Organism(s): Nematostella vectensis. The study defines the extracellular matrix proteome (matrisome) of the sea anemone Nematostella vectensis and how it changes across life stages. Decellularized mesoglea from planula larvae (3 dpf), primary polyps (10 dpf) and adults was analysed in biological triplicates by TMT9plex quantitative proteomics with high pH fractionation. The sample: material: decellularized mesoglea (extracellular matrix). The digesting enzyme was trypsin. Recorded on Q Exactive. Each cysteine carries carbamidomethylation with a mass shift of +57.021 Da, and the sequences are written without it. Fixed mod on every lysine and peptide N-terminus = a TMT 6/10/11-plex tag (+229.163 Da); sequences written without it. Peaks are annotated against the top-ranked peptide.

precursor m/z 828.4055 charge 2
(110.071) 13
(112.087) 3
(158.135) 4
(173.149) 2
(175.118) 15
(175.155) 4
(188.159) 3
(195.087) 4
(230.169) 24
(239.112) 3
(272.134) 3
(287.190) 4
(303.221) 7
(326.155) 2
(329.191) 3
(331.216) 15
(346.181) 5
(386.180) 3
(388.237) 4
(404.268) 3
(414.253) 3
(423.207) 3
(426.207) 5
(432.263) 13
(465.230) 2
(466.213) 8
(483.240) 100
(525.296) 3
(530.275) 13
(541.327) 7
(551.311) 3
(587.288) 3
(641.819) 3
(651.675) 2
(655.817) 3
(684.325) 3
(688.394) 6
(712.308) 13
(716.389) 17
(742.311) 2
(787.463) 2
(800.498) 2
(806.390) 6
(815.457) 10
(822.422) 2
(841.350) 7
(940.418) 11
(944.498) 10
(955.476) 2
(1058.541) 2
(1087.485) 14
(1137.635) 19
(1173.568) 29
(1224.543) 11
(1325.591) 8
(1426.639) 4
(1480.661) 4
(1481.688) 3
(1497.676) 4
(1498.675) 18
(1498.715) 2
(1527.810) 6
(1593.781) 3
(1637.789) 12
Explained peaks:
mz,ion
175.118,y1 +R
346.181,y3 +GN
483.240,y4 +H
712.308,y7 +GGD
841.350,y8 +E
940.418,y9 +V
1087.485,y10 +F
1224.543,y11 +H
1325.591,y12 +T
331.216,b1 +T
432.263,b2 +T
716.389,b4 +HF
815.457,b5 +V
944.498,b6 +E
1058.541,b8 +GG
1173.568,b9 +D
587.288,b9^2
655.817,b10^2 +H
684.325,b11^2 +G
1481.688,b12 +N
272.134,y2-NH3
465.230,y4-H2O
466.213,y4-NH3
414.253,b2-H2O
551.311,b3-H2O
303.221,a1
404.268,a2
541.327,a3
688.394,a4
787.463,a5
195.087,internal HG
239.112,internal TH
386.180,internal THF
110.071,imm H
112.087,imm R-NH3
230.169,tag ion
Assignment: TTHFVEGGDHGNR
Estimated probability: 99%
Next best: none
Modifications: only the fixed ones
Error: -3.0 ppm
Explained intensity: 73%
Bond coverage: 11 of 12
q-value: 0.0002